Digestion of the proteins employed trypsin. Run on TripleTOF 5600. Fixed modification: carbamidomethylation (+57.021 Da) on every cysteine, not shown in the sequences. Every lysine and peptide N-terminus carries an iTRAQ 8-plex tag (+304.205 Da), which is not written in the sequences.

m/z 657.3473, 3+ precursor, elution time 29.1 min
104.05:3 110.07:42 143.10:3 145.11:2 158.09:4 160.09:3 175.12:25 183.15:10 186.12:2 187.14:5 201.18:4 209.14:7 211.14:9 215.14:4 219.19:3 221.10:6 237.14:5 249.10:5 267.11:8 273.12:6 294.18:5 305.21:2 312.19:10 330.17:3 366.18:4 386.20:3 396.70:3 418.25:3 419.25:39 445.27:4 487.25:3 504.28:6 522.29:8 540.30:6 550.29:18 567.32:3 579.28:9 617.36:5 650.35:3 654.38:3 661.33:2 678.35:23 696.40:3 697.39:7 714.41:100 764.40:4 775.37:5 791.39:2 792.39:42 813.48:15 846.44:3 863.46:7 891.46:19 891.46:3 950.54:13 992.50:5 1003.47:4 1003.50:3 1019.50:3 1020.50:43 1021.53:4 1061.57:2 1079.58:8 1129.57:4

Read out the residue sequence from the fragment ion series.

The precursor, m/z 657.3473 with charge state 3+, has neutral mass 1969.020 Da.

The y series goes from the C-terminus, and its starting value is water plus a proton (19.018):
y1 175.12: +156.10 = R
y(n) 504.28: +329.16 = a stretch that the mass alone does not identify
y(n) 617.36: +113.08 = L/I
y(n) 714.41: +97.05 = P
y(n) 813.48: +99.07 = V
y(n) 950.54: +137.06 = H
y(n) 1079.58: +129.04 = E
Interval from the last y ion to the full peptide (MH+): 890.45 = a stretch that the mass alone does not identify

b-ion series, N-terminus onward, starting at 1.007 (a proton):
b1 419.25: +418.24 = N with the terminal +304.21
b2 550.29: +131.04 = M
b3 678.35: +128.06 = Q
b4 792.39: +114.04 = N
b5 891.46: +99.07 = V
b6 1020.50: +129.04 = E

From these steps alone: NMQNVEHVPL{329.16}R. L = Leu or Ile.

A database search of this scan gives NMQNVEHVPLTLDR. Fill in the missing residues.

TLD accounts for the 329.16 gap (calc. 329.159).
Calculated mass 1969.036 Da; observed 1969.020 Da.

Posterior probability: 0.99
Assignments:
y1 +R	175.12
y4 +TLD	504.28
y5 +L	617.36
y6 +P	714.41
y7 +V	813.48
y8 +H	950.54
y9 +E	1079.58
b1 +N	419.25
b2 +M	550.29
b3 +Q	678.35
b4 +N	792.39
b5 +V	891.46
b6 +E	1020.50
b7(2+) +H	579.28
y1-NH3	158.09
y2-NH3	273.12
y3-NH3	386.20
y4-NH3	487.25
y6-H2O	696.40
y6-NH3	697.39
y9-H2O	1061.57
b3-NH3	661.33
b4-NH3	775.37
b6-NH3	1003.47
a2	522.29
a3	650.35
a4	764.40
int(PL-CO)	183.15
int(HV-CO)	209.14
int(PL)	211.14
int(HV)	237.14
int(EH-H2O)	249.10
int(EH)	267.11
int(PLT-H2O)	294.18
int(PLT)	312.19
int(VEH)	366.18
int(PLTLD)	540.30
immonium M	104.05
immonium H	110.07
intact tag	305.21